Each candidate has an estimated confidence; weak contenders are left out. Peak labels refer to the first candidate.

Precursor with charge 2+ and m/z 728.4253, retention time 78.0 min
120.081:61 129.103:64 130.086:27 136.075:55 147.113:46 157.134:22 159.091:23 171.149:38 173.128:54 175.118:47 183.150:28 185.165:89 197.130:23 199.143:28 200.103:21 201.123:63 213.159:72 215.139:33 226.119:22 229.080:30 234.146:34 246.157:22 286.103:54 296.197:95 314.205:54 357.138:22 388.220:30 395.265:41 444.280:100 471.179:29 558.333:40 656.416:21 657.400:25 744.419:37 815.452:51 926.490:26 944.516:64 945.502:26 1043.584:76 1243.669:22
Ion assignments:
y1 +K 147.113
y2 +S 234.146
y4 +PI 444.280
y5 +N 558.333
y6 +V 657.400
y7 +S 744.419
y8 +A 815.452
y9 +E 944.516
y10 +V 1043.584
y12 +TV 1243.669
b2 +VL 213.159
b3 +T 314.205
y1-H2O 129.103
y1-NH3 130.086
y9-H2O 926.490
b3-H2O 296.197
b4-H2O 395.265
a2 185.165
VV-CO internal 171.149
TV-CO internal 173.128
LT-H2O internal 197.130
VV internal 199.143
TV internal 201.123
LT internal 215.139
Top hit: VLTVVEASVNPISK
Confidence: 0.99
Other possibilities: none close
PTMs: none
Molecular formula: C65H114N16O21
Precursor mass error: +1.1 ppm
Explained intensity: 70%
Bonds covered: 11 of 13

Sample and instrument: Sample organism: Rattus norvegicus. The study asks how sympathetic neurons affect cardiomyocyte network dynamics and conduction, using neonatal rat cardiomyocyte monocultures and sympathetic stellate neuron–cardiomyocyte co-cultures. Label-free proteomics compared co-cultures with myocyte monocultures. Only the co-culture runs are in this set. Experimental condition: material: neonatal cardiomyocyte and sympathetic neuron co-culture cells; treatment: co-culture with sympathetic stellate neurons. For digestion, trypsin was used. Analysis was carried out on Q Exactive.